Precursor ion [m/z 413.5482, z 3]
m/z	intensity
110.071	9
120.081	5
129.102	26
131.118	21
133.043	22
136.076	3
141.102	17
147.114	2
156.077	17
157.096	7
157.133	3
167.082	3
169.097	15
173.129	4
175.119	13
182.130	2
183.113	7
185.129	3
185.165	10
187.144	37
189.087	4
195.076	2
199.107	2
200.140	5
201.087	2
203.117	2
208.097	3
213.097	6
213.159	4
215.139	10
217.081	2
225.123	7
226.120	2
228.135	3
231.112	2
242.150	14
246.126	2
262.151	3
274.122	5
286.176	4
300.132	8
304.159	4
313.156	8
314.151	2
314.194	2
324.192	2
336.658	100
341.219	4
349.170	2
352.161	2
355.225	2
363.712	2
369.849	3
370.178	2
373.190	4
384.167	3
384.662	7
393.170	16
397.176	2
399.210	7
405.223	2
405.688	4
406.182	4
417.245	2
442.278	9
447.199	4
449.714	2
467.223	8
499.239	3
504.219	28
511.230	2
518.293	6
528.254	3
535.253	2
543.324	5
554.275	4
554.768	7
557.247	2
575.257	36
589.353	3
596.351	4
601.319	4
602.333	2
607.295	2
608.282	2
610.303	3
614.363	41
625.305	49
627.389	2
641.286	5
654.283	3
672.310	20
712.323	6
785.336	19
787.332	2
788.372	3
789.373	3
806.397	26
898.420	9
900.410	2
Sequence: LQVLC(cam)PEHSR [99%]
Modifications: carbamidomethylation on C5
Elemental formula: C52H87N17O16S
Error: -0.8 ppm
Protein: CXXC-type zinc finger protein 1 (CXXC1, Q9P0U4)
Residues: 545-554
Protein's organism: Homo sapiens
Observed mass: 1237.623 Da
Order not fixed by the main ion series: L1-Q2
Ions assigned: {"Imm-H": 110.071, "Imm-C(cam)": 133.043, "y1": 175.119, "b2-17": 225.123, "b2": 242.150, "y2": 262.151, "y5^2": 313.156, "b3-17": 324.192, "b3": 341.219, "internal VLC(cam)": 373.190, "y6-18^2": 384.167, "y6-17^2": 384.662, "y6^2": 393.170, "y3": 399.210, "y7^2": 449.714, "y4-17": 511.230, "y4": 528.254, "y9-18^2": 554.275, "y9-17^2": 554.768, "y5-18": 607.295, "y5-17": 608.282, "y5": 625.305, "y6": 785.336, "y7": 898.420}

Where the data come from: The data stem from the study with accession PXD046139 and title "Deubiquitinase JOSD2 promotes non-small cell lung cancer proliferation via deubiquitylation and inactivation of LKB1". Species: Homo sapiens. 293FT/293T cells expressing JOSD2-HA or JOSD2-SBP (or vector); NP40/RIPA lysis; HA-bead or streptavidin pull-down; on-bead trypsin digestion; LC-MS/MS on a Q Exactive Plus. Recorded for this sample: material: cell lysate affinity pull-down. Proteins were cut into peptides with trypsin. Acquired on Q Exactive Plus with HCD.